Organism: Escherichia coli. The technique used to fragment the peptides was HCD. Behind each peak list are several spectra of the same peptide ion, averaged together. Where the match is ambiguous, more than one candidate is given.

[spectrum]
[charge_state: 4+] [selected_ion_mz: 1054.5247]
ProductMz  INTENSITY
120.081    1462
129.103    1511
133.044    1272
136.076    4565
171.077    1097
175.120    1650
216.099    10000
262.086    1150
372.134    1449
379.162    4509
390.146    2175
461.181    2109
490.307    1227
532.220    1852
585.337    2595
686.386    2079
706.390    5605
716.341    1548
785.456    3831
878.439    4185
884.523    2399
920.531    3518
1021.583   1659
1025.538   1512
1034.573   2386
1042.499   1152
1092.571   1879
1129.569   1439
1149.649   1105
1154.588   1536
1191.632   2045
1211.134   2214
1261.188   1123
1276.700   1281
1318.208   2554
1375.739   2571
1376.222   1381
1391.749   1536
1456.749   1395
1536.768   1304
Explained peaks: 175.120 = y(1) | 585.337 = y(5) | 686.386 = y(6) | 785.456 = y(7) | 884.523 = y(8) | 1021.583 = y(9) | 1149.649 = y(10) | 1025.538 = y(19)^2 | 1154.588 = y(21)^2 | 1211.134 = y(22)^2 | 1129.569 = y(30)^3 | 262.086 = b(2) | 390.146 = b(3) | 461.181 = b(4) | 532.220 = b(5) | 716.341 = b(7) | 372.134 = b(3)-H2O | 133.044 = a(1) | 136.076 = imm(Y)
Candidate: C[+57.0215]TQAALALAELC[+57.0215]YN[+0.9840]TLLEEGEKAMLAAEQHVVTPALER
P(correct): 90%
Modified residues: carbamidomethylation on C1, carbamidomethylation on C12 and deamidation on N14 | Calculated mass: 4214.0698 Da | Cleavages seen: 16 of 37 | Protein match: Glycerol dehydrogenase (gldA, P0A9S5) | Location: 195-232 | Species: Escherichia coli | Residues whose order the peaks leave open: C1-T2, L6-A7, A9-L16, G20-E28, P34-E37